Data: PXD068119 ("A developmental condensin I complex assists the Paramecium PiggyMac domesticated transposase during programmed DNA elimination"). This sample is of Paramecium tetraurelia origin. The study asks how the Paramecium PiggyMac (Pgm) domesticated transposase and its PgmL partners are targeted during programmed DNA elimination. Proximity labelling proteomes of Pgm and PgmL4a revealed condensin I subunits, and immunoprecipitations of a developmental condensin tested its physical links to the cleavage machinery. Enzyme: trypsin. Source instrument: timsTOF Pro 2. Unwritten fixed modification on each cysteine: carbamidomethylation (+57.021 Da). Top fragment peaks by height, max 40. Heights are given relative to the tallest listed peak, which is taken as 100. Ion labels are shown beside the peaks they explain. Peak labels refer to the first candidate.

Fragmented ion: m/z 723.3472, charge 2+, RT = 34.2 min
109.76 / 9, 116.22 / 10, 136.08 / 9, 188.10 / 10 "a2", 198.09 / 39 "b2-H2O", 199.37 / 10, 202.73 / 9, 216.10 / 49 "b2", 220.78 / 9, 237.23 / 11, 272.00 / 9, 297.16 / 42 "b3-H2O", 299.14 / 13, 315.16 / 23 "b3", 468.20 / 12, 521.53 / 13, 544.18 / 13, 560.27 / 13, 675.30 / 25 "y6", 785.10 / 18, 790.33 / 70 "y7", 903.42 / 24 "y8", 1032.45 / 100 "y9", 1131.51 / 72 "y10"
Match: NTVVELDGDEQAR, 98%
Modifications: none; Elemental formula: C58H96N18O25; Calculated monoisotopic mass: 1444.6794 Da; Cleavages seen: 6 of 12; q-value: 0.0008; Taxon: Paramecium tetraurelia; Precursor neutral mass: 1444.680 Da